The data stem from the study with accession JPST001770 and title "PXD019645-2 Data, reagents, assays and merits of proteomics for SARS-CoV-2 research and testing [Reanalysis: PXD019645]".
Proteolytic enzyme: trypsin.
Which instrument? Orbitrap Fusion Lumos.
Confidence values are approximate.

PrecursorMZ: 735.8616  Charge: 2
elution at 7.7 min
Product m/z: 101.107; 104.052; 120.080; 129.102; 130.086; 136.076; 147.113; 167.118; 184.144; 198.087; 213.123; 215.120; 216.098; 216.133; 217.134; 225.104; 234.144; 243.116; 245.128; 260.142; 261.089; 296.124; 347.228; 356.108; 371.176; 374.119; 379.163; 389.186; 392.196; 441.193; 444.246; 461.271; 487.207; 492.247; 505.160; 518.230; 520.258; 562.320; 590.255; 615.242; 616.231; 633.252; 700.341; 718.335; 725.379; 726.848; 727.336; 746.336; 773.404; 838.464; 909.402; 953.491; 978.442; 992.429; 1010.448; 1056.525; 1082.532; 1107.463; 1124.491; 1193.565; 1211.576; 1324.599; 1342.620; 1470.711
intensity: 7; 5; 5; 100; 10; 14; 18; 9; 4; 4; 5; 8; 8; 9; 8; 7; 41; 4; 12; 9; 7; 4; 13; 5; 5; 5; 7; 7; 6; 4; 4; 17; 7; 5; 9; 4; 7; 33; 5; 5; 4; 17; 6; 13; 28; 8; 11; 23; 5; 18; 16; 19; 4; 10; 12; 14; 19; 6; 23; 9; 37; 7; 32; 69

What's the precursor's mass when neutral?
Evaluating 2 × (m/z − 1.00728) gives 1469.709 Da.

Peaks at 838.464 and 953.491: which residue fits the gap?
gap=115.027; residue=aspartate (D); residue mass=115.027

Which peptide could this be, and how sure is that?
KMEEDIYTNLSK
How sure: 99%

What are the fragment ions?
147.113 y1 | 234.144 y2 | 347.228 y3 | 461.271 y4 | 562.320 y5 | 725.379 y6 | 838.464 y7 | 953.491 y8 | 1082.532 y9 | 1211.576 y10 | 1342.620 y11 | 260.142 b2 | 389.186 b3 | 518.230 b4 | 633.252 b5 | 746.336 b6 | 909.402 b7 | 1010.448 b8 | 1124.491 b9 | 1324.599 b11 | 129.102 y1-H2O | 130.086 y1-NH3 | 216.133 y2-H2O | 444.246 y4-NH3 | 1193.565 y10-H2O | 243.116 b2-NH3 | 371.176 b3-H2O | 615.242 b5-H2O | 616.231 b5-NH3 | 992.429 b8-H2O | 1107.463 b9-NH3 | 101.107 a1 | 726.848 prec-H2O(2+) | 1470.711 prec | 198.087 internal-TN-H2O | 216.098 internal-TN | 261.089 internal-ME | 356.108 internal-EED-H2O | 374.119 internal-EED | 379.163 internal-YTN | 492.247 internal-IYTN | 505.160 internal-MEED | 104.052 imm M | 136.076 imm Y